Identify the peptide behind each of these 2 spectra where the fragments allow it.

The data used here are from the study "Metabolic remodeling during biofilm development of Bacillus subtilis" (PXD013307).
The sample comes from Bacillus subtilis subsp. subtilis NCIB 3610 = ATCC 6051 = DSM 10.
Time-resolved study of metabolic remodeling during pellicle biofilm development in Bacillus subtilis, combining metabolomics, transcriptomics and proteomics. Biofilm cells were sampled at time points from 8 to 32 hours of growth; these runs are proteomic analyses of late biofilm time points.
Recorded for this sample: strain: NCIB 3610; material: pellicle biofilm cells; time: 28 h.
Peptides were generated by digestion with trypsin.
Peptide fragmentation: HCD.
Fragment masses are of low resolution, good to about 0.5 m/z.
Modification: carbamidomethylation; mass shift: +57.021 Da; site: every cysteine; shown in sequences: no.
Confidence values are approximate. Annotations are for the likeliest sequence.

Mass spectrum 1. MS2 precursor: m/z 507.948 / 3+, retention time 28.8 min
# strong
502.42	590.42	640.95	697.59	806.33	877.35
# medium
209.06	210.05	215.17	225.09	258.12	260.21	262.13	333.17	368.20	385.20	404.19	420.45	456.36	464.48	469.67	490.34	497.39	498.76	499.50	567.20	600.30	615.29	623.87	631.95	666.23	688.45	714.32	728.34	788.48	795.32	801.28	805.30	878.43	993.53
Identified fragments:
y3	333.17
y4	404.19
y5	567.20
y6	666.23
y7	795.32
y8	993.53
y8²⁺	497.39
y9²⁺	590.42
y10²⁺	640.95
y11²⁺	697.59
b10²⁺	623.87
y2-H2O	258.12
y10-H2O²⁺	631.95
b2-NH3	225.09
b11²⁺ or y11-H2O²⁺	688.45
Putative IDs:
* KITWK(+70.04)EVYAGEK, probability 80%

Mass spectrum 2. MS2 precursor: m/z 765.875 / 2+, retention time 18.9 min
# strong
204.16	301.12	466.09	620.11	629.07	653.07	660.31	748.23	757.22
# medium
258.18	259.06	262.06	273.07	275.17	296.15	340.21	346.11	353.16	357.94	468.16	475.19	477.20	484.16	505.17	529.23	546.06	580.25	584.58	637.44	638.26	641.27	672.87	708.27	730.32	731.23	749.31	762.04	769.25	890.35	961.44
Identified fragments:
y2	204.16
y3	275.17
y4	346.11
y5	475.19
y9	890.35
y10	961.44
y11²⁺	580.25
y12²⁺	637.44
y13²⁺	672.87
y14²⁺	708.27
b6	641.27
b7	769.25
b12²⁺	629.07
y6-NH3	529.23
b3 or y3-NH3	258.18
parent-H2O²⁺	757.22
Putative IDs:
* DAANK(+70.04)AQSEAEAAGK, probability 85%